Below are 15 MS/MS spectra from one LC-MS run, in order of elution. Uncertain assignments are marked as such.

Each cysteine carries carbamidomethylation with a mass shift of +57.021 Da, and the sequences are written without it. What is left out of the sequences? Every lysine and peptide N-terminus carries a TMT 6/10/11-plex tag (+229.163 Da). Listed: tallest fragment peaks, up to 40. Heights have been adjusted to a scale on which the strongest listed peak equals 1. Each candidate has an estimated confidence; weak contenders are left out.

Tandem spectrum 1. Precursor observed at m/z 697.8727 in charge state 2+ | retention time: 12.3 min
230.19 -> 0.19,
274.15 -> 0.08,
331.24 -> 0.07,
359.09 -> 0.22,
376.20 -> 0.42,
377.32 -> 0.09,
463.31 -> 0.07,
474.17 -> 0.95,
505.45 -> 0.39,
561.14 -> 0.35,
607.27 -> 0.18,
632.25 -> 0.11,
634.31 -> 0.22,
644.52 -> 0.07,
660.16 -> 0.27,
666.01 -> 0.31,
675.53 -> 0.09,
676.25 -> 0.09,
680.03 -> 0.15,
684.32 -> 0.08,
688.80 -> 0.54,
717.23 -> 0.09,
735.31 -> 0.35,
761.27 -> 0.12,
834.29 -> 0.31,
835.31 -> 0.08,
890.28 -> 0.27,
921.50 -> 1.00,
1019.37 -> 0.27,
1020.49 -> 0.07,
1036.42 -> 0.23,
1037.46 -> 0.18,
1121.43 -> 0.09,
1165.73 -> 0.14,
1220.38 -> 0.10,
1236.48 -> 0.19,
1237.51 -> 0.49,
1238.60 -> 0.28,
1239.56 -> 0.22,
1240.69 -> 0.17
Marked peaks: y1 +K = 376.20, y3 +EE = 634.31, y4 +T = 735.31, y5 +V = 834.29, y6 +S = 921.50, y7 +D = 1036.42, b1 +E = 359.09, b2 +D = 474.17, b3 +S = 561.14, b4 +V = 660.16, b5 +T = 761.27, b6 +E = 890.28, b7 +E = 1019.37, y4-H2O = 717.23, a1 = 331.24, a4 = 632.25, p-H2O^2+ = 688.80, y1 isotope = 377.32, y5 isotope = 835.31, b7 isotope = 1020.49, y7 isotope = 1037.46
Likeliest peptide: EDSVTEEK (0.99)
Mods: only the fixed ones
Molecular formula: C53[13C]8H101N11[15N]2O23
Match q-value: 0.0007
Neutral mass: 1393.731 Da
Stretches of unproven order: none

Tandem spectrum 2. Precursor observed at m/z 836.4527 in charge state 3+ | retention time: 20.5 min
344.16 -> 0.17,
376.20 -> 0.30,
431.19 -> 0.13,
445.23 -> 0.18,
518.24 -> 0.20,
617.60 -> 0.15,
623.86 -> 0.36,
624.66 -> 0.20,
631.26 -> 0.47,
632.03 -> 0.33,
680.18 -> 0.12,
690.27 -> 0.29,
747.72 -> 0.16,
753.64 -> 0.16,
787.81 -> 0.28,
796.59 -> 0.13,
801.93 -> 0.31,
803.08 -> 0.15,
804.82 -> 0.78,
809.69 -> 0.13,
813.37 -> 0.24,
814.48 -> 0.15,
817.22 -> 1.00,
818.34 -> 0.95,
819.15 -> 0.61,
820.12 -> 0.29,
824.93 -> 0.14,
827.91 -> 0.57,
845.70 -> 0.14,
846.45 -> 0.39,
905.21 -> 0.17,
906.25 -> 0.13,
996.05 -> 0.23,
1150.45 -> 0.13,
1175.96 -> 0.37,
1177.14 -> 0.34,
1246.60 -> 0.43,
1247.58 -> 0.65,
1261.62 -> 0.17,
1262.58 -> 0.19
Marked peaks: y1 +K = 376.20, y4 +GQE = 690.27, y9 = 1246.60, y9^2+ = 623.86, y11^2+ +SK = 846.45, b1 +N = 344.16, b2 +S = 431.19, b3 +S = 518.24, b6 +PSD = 817.22, b8 +SK = 1261.62, b8^2+ = 631.26, b9^2+ +P = 680.18, b11^2+ +PF = 801.93
Likeliest peptide: NSSPSDSKPPFSQGQEK (0.99)
Mods: only the fixed ones
Molecular formula: C100[13C]12H178N25[15N]3O36
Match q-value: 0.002
Neutral mass: 2506.336 Da
Stretches of unproven order: P4-D6, S7-K8, P10-F11, S12-Q13, G14-E16

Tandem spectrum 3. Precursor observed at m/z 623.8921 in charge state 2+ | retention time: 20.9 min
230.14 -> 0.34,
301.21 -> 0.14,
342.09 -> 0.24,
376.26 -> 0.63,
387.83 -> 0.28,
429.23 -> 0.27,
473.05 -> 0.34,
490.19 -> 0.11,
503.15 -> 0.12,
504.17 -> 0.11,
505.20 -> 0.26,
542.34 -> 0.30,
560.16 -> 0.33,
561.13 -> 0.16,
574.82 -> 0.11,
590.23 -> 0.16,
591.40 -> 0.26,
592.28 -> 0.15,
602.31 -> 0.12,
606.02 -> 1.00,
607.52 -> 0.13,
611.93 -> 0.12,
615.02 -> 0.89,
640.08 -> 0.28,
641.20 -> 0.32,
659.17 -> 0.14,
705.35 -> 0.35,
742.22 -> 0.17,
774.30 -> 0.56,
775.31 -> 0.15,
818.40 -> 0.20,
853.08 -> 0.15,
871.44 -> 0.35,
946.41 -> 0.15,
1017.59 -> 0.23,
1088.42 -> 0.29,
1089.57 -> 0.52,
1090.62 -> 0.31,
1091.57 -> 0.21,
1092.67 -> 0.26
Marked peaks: y1 +K = 376.26, y2 +E = 505.20, y3 +T = 606.02, y4 +V = 705.35, y5 +I = 818.40, y6 +Q = 946.41, b1 +A = 301.21, b2 +Q = 429.23, b3 +I = 542.34, b4 +V = 641.20, b5 +T = 742.22, b6 +E = 871.44, p-H2O^2+ = 615.02
Likeliest peptide: AQIVTEK (0.99)
Mods: only the fixed ones
Molecular formula: C50[13C]8H101N11[15N]2O16
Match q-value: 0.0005
Neutral mass: 1245.770 Da
Stretches of unproven order: none

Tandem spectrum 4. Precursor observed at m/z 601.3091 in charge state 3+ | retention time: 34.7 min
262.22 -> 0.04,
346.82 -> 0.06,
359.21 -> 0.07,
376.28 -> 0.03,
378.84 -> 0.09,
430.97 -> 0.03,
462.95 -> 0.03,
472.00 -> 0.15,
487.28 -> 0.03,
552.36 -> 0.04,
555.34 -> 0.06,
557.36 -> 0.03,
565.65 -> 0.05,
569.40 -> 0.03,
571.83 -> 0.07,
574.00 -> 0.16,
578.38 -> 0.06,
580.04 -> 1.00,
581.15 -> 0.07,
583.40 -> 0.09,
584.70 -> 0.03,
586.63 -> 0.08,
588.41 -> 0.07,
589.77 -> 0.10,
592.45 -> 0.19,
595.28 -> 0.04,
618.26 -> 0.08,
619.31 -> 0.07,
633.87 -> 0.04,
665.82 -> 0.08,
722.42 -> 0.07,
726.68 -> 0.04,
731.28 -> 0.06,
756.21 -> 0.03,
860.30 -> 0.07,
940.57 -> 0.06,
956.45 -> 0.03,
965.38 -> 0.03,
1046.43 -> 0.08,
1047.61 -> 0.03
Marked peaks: y2 +SR = 262.22, y3 +P = 359.21, y6 +HM[Oxidation]L = 756.21, y6^2+ = 378.84, b3 +AVS = 487.28, b4 +M = 618.26, b5 +L = 731.28, b6 +E = 860.30, b8 +AD = 1046.43, b9^2+ +H = 592.45, b10^2+ +M[Oxidation] = 665.82, b11^2+ +L = 722.42, b9-H2O^2+ = 583.40, y4 or y8^2+ = 472.00, b8 isotope = 1047.61
Likeliest peptide: AVSMLEADHM[Oxidation]LPSR (0.99)
Mods: oxidation on M10
Molecular formula: C73[13C]4H129N20[15N]O24S2
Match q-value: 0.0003
Neutral mass: 1800.905 Da
Stretches of unproven order: A1-S3, A7-D8, S13-R14

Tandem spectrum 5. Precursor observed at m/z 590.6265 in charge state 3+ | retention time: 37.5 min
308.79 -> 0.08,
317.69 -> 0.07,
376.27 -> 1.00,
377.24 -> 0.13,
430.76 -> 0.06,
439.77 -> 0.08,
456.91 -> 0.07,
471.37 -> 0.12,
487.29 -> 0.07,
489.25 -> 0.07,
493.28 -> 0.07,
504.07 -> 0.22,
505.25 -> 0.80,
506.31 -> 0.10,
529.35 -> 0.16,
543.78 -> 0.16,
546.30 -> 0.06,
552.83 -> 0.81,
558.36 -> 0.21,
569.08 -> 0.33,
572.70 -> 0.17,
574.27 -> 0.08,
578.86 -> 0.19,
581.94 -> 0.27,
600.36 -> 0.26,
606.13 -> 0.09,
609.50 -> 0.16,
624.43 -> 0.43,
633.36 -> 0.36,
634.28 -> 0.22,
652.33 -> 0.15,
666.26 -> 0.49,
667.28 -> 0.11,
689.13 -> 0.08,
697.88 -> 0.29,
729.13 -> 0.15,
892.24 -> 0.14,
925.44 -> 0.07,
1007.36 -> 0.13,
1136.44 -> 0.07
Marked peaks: y1 +K = 376.27, y3 +EQ = 633.36, b3 +NVD = 558.36, b7^2+ = 569.08, b9^2+ +EQ = 697.88, y1 isotope = 377.24
Likeliest peptide: NVDWDMM[Oxidation]EQK (0.60); NVDWDM[Oxidation]MEQK (0.30)
Neutral mass: 1768.858 Da

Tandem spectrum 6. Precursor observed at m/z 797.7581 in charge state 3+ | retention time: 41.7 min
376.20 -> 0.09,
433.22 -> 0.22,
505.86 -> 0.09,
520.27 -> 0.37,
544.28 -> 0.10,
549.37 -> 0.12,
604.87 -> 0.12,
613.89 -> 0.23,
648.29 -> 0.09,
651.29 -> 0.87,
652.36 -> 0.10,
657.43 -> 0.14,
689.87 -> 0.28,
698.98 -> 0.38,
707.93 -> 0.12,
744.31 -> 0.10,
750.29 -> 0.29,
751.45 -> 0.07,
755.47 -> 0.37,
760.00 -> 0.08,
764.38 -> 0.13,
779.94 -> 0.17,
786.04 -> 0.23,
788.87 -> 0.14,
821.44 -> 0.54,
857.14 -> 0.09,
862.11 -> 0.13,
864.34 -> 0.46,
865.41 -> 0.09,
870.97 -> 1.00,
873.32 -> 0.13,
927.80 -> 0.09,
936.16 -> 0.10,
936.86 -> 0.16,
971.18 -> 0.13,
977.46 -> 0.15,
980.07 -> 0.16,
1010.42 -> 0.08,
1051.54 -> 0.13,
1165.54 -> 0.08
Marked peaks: y1 +K = 376.20, y2 +G = 433.22, y3 +S = 520.27, y4 +M = 651.29, y5 +V = 750.29, y6 +N = 864.34, y7 +L = 977.46, y9 +ST = 1165.54, y12^2+ +HSE = 760.00, b5 = 744.31, b6 +E = 873.32, b7 +H = 1010.42, b7^2+ = 505.86, b8^2+ +S = 549.37, b9^2+ +E = 613.89, b10^2+ +S = 657.43, b11^2+ +T = 707.93, b12^2+ +L = 764.38, b13^2+ +N = 821.44, b14^2+ +V = 870.97, b15^2+ +M = 936.86, b16^2+ +S = 980.07, b9-H2O^2+ = 604.87, b11-H2O^2+ = 698.98, b12-H2O^2+ = 755.47, y10^2+ or b10-H2O^2+ = 648.29, y4 isotope = 652.36, y5 isotope = 751.45, y6 isotope = 865.41
Likeliest peptide: ISVTNEHSESTLNVMSGK (0.99)
Mods: only the fixed ones
Molecular formula: C95[13C]8H173N25[15N]2O35S
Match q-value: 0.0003
Neutral mass: 2390.252 Da
Stretches of unproven order: I1-N5

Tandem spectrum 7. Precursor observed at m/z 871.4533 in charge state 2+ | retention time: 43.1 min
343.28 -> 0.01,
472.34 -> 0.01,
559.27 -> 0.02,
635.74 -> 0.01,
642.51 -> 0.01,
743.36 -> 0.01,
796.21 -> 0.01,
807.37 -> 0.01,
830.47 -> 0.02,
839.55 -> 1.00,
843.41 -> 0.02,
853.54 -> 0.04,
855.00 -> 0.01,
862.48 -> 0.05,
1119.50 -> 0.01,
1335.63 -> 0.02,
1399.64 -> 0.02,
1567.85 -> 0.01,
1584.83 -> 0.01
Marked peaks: y4 = 472.34, b1 +I = 343.28, b12 = 1567.85, p-H2O^2+ = 862.48
Likeliest peptide: ISEM[Oxidation]GSYQELLAR (0.90)
Mods: oxidation on M4
Molecular formula: C72[13C]4H125N18[15N]O25S
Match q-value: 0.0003
Neutral mass: 1740.892 Da
Stretches of unproven order: S2-E9, L10-A12

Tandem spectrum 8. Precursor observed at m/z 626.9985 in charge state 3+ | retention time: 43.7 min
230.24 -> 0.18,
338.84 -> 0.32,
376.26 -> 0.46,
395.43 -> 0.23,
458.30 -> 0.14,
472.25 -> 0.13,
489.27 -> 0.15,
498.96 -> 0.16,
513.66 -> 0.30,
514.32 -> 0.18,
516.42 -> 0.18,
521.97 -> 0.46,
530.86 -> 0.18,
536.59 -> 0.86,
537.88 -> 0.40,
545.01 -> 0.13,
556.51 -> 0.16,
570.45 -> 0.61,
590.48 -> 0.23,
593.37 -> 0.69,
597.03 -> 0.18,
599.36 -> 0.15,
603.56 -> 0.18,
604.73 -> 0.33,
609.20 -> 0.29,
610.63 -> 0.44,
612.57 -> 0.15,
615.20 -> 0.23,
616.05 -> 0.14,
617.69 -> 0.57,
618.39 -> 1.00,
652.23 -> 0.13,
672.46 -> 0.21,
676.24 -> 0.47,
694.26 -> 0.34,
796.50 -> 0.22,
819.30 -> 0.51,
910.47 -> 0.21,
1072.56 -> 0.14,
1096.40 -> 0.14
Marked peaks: y1 +K = 376.26, y4 +GTC = 694.26, y8^2+ = 530.86, b5 = 819.30, b8 +PGV = 1072.56, b9^2+ +L = 593.37, b11^2+ +GT = 672.46, b8^2+ or y2 = 536.59
Likeliest peptide: DCNSLPGVLGTCK (0.90)
Mods: only the fixed ones
Molecular formula: C73[13C]8H137N19[15N]2O25S2
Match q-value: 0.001
Neutral mass: 1877.974 Da
Stretches of unproven order: D1-L5, P6-V8, G10-T11

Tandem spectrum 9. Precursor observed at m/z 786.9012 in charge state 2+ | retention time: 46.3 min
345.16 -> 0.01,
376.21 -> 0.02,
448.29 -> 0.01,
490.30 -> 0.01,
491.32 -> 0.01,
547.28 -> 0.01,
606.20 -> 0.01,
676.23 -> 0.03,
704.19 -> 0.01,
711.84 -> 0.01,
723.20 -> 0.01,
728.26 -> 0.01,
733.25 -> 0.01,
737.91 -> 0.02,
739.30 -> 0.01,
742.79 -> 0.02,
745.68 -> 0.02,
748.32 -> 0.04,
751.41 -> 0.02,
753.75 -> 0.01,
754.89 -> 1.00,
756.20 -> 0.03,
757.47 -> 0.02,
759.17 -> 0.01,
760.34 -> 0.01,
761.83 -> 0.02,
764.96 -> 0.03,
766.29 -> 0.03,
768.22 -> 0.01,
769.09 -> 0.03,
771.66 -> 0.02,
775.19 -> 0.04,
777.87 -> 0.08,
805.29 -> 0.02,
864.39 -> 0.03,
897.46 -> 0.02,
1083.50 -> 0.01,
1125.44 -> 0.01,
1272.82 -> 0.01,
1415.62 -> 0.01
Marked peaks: b4 = 676.23, p-H2O^2+ = 777.87
Likeliest peptide: AFVEEM[Oxidation]FEAVR (0.90)
Mods: oxidation on M6
Molecular formula: C68[13C]4H110N15[15N]O21S
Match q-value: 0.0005
Neutral mass: 1571.788 Da
Stretches of unproven order: A1-E4, E5-R11

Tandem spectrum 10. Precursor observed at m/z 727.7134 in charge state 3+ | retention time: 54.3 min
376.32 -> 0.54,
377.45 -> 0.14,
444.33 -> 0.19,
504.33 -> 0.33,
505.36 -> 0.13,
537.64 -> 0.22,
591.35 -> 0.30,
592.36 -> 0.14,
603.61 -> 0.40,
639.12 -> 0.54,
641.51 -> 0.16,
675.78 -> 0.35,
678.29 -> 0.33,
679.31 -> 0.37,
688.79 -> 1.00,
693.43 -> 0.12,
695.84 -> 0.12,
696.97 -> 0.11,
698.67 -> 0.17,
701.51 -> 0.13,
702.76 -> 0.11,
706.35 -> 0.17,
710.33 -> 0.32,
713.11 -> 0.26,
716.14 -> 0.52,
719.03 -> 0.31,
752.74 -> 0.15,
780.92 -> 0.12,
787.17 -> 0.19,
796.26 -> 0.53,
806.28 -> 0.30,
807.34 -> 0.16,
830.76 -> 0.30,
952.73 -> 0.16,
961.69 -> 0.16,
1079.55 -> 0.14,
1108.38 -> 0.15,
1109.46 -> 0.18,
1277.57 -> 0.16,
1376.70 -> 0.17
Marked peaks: y1 +K = 376.32, y2 +Q = 504.33, y3 +S = 591.35, y4 +S = 678.29, y5 +Q = 806.28, y8^2+ +PAV = 537.64, y11^2+ +DDD = 710.33, b7 = 1108.38, b8^2+ +P = 603.61, b9^2+ +A = 639.12, b10^2+ +V = 688.79, b11^2+ +Q = 752.74, b12^2+ +S = 796.26, b10-H2O^2+ = 679.31, y1 isotope = 377.45, y2 isotope = 505.36, y3 isotope = 592.36, y5 isotope = 807.34
Likeliest peptide: WVTFDDDPAVQSSQK (0.99)
Mods: only the fixed ones
Molecular formula: C92[13C]8H151N21[15N]2O31
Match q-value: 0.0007
Neutral mass: 2180.118 Da
Stretches of unproven order: W1-F4

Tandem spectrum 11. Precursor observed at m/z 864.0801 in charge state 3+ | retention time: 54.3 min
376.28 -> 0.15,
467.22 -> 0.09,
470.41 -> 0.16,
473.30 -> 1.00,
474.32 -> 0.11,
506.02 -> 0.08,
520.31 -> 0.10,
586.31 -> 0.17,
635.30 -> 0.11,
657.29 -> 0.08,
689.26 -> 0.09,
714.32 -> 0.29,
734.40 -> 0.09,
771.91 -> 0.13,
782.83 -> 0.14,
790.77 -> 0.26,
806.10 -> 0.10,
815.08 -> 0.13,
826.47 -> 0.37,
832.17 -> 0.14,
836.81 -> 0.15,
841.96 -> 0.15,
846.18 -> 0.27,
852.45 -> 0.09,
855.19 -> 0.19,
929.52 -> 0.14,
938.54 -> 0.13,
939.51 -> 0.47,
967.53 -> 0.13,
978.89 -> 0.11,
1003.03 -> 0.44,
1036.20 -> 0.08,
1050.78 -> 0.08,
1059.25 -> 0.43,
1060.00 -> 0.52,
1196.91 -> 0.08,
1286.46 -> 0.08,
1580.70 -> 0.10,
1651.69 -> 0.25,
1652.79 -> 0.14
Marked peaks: y1 +K = 376.28, y2 +P = 473.30, y3 +I = 586.31, y4 +A = 657.29, y5 +G = 714.32, y8 +PGA = 939.51, y8^2+ = 470.41, y9^2+ +A = 506.02, b9 = 1286.46, b11 +FM[Oxidation] = 1580.70, b11^2+ = 790.77, b12 +A = 1651.69, b12^2+ = 826.47, b16^2+ = 967.53, b17^2+ +A = 1003.03, b18^2+ +I = 1059.25, y2 isotope = 474.32, b12 isotope = 1652.79
Likeliest peptide: DNDSESDYMFM[Oxidation]APGAGAIPK (0.55); DNDSESDYM[Oxidation]FMAPGAGAIPK (0.35)
Neutral mass: 2589.218 Da

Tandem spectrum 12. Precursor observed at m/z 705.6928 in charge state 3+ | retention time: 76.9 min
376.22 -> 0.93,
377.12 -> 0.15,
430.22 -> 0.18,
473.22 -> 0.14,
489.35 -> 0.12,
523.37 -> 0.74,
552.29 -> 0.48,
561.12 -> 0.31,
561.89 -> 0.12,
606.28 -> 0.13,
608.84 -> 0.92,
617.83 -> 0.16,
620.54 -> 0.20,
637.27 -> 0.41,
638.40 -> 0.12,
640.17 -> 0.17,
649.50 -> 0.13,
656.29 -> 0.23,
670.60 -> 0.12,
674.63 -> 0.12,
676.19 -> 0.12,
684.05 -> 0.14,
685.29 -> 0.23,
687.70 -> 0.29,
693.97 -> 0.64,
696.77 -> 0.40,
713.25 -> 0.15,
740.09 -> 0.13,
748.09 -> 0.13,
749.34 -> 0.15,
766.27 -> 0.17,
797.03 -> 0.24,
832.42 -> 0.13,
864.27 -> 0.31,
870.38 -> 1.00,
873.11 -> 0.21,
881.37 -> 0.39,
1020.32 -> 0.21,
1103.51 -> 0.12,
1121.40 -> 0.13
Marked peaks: y1 +K = 376.22, y2 +F = 523.37, y3 +N = 637.27, y4 +E = 766.27, y5 +D = 881.37, b2 +EA = 430.22, b4 +PW = 713.25, b5 +C = 873.11, b6 +F = 1020.32, b7 +T = 1121.40, b7^2+ = 561.12, b8^2+ +L = 617.83, b10^2+ +DE = 740.09, b11^2+ +N = 797.03, b12^2+ +F = 870.38, y4-NH3 = 749.34, b7-H2O = 1103.51, b7-H2O^2+ = 552.29, b8-H2O^2+ = 608.84, a4 = 685.29, y1 isotope = 377.12, y3 isotope = 638.40
Likeliest peptide: EAPWCFTLDENFK (0.99)
Mods: only the fixed ones
Molecular formula: C92[13C]8H145N19[15N]2O27S
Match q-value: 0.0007
Neutral mass: 2114.057 Da
Stretches of unproven order: E1-A2, P3-W4

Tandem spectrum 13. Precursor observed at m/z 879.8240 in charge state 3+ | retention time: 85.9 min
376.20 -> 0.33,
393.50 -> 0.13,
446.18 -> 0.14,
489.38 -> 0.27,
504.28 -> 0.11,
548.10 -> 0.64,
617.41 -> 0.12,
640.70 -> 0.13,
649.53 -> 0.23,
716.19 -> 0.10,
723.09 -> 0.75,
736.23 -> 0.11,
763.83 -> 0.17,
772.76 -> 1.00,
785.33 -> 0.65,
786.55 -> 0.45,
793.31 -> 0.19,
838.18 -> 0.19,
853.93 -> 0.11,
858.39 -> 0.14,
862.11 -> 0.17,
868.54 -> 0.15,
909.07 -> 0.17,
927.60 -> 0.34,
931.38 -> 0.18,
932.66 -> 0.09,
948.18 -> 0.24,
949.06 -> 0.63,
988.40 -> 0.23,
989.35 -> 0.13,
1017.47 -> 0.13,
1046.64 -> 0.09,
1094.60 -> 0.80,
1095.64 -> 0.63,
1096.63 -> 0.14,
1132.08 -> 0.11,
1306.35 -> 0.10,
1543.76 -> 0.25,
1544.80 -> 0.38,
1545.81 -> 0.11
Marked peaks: y1 +K = 376.20, y2 +Q = 504.28, y3 +L = 617.41, y8 = 1094.60, y8^2+ = 548.10, y14^2+ = 853.93, b6 = 931.38, b7 +G = 988.40, b10^2+ +PPD = 649.53, b11^2+ +F = 723.09, b12 +V = 1543.76, b12^2+ = 772.76, b19^2+ = 1132.08, b14-H2O^2+ = 868.54, b10-H2O^2+ or b10-NH3^2+ = 640.70, b12-H2O^2+ or b12-NH3^2+ = 763.83, y5 or b5-NH3 = 785.33, b7 isotope = 989.35, y8 isotope = 1095.64
Likeliest peptide: ELTDNEGPPDFVPIVPALQK (0.90)
Mods: only the fixed ones
Molecular formula: C115[13C]8H195N25[15N]2O36
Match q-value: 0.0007
Neutral mass: 2636.450 Da
Stretches of unproven order: E1-E6, P8-D10, P13-A17

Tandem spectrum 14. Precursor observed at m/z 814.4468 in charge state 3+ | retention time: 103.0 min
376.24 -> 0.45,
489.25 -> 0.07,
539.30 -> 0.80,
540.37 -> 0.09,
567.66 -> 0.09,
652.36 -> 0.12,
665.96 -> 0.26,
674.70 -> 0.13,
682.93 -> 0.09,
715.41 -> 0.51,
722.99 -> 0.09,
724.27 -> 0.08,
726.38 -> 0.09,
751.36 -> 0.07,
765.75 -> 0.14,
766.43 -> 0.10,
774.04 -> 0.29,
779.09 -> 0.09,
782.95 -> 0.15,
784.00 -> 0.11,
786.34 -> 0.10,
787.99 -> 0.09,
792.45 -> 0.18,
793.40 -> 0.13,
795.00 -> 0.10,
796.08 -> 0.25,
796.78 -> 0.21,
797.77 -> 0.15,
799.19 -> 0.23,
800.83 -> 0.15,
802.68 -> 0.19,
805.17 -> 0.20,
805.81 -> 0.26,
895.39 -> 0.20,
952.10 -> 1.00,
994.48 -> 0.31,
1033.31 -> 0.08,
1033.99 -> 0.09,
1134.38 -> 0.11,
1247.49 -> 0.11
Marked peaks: y1 +K = 376.24, y2 +Y = 539.30, y3 +I = 652.36, y4 +N = 766.43, y5 +E = 895.39, y6 +V = 994.48, y10^2+ = 682.93, b8 = 1134.38, b8^2+ = 567.66, b9 +I = 1247.49, b10^2+ +T = 674.70, b11^2+ +V = 724.27, b12^2+ +V = 774.04, b15^2+ +ENI = 952.10, b16^2+ +Y = 1033.99, b10-H2O^2+ = 665.96, b11-H2O^2+ = 715.41, y2 isotope = 540.37
Likeliest peptide: M[Oxidation]TDLLEEGITVVENIYK (0.99)
Mods: oxidation on M1
Molecular formula: C103[13C]8H183N21[15N]2O35S
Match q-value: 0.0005
Neutral mass: 2440.319 Da
Stretches of unproven order: M1-E7

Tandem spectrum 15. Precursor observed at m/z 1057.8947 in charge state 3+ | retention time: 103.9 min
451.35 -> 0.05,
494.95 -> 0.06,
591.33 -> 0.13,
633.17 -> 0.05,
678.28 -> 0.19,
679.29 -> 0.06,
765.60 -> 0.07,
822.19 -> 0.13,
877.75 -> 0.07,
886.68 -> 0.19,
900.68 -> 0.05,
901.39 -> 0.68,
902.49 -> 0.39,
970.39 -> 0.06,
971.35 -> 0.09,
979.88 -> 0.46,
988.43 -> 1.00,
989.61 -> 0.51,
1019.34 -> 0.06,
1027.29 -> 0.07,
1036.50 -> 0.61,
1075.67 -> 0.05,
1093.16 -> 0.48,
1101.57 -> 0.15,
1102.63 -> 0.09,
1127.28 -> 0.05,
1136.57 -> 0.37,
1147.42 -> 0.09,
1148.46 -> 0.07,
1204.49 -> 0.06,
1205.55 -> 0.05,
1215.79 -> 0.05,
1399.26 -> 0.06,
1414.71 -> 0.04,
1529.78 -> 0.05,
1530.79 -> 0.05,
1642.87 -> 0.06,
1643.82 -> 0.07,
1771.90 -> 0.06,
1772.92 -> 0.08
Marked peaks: y6 = 901.39, y6^2+ = 451.35, y7 +S = 988.43, y7^2+ = 494.95, y8 +I = 1101.57, b3 +FTL = 591.33, b4 +S = 678.28, b7 +PED = 1019.34, b8 +Q = 1147.42, b9 +G = 1204.49, b11 +PL = 1414.71, b14 +DIE = 1771.90, b14^2+ = 886.68, b15^2+ +W = 979.88, b16^2+ +L = 1036.50, b18^2+ +IS = 1136.57, y7-NH3 = 971.35, y12^2+ or b13^2+ = 822.19, b4 isotope = 679.29, y6 isotope = 902.49, y7 isotope = 989.61, y8 isotope = 1102.63, b8 isotope = 1148.46, b9 isotope = 1205.55, b14 isotope = 1772.92
Likeliest peptide: FTLSPEDQGPLDIEWLISPADNQK (0.99)
Mods: only the fixed ones
Molecular formula: C138[13C]8H225N31[15N]2O45
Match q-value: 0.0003
Neutral mass: 3170.662 Da
Stretches of unproven order: F1-L3, P5-D7, P10-L11, D12-E14, P19-K24

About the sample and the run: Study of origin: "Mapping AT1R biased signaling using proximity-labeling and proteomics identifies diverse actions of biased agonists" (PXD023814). The sample analysed here came from Homo sapiens. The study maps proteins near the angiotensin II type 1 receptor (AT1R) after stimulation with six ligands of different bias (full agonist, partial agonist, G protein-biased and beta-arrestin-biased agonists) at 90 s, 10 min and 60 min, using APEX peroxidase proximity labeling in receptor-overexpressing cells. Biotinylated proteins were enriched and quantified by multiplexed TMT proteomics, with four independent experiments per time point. Recorded for this sample: material: cells (streptavidin-enriched proximity-labeled proteins); genotype: doxycycline-inducible AT1R-APEX overexpression; extract: biotin-streptavidin enrichment; method: TMT multiplexed labeling, Orbitrap. Enzyme used for proteolysis: trypsin. The method of fragmentation was CID. The fragment scans are low resolution (about ±0.5 m/z).